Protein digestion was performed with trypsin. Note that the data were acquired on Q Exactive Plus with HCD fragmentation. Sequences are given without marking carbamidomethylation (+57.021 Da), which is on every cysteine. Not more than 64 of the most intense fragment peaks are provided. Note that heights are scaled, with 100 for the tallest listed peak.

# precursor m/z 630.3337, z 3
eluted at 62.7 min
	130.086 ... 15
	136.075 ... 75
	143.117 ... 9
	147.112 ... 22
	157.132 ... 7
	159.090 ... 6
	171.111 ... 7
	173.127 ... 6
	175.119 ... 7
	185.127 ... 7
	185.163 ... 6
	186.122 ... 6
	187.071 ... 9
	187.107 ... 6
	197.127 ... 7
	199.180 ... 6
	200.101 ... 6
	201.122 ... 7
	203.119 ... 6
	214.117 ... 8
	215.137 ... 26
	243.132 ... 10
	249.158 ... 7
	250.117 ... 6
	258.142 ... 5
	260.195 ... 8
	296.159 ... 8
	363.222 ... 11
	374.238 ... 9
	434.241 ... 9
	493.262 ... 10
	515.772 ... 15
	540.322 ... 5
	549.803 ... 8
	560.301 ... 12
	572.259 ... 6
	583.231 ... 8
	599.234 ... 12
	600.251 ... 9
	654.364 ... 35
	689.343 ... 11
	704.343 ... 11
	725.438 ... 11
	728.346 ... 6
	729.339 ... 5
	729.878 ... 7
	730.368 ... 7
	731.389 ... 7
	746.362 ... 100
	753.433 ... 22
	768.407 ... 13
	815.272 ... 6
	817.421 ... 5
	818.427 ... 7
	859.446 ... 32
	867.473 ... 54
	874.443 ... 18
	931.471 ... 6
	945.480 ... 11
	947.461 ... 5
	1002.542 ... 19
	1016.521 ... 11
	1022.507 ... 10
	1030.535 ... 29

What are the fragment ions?
130.086: y1-17 | 136.075: immonium Y | 143.117: int VA-28 | 147.112: y1 | 171.111: int VA | 186.122: a3 | 187.071: int GE | 214.117: b3 | 260.195: y2 | 374.238: y3 | 434.241: b9^2+ | 515.772: b10^2+ | 540.322: b6 | 560.301: y5 | 654.364: b7 | 689.343: y6 | 725.438: a8 | 728.346: y7-18 | 729.339: y7-17 | 746.362: y7 | 753.433: b8 | 859.446: y8 | 867.473: b9 | 1002.542: a10 | 1022.507: y9 | 1030.535: b10

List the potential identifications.
- VGGRVANVNYLGEGENIK | 0.99

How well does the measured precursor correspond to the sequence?
Taking 630.3340 as the calculated m/z, the error equals -0.5 ppm.

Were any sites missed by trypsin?
The enzyme failed to cut after R4, giving a count of 1.

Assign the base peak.
The ion y7 accounts for m/z 746.362: the last 7 residues (GEGENIK), charge 1+.

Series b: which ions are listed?
b3, b6, b7, b8, b9 and b10.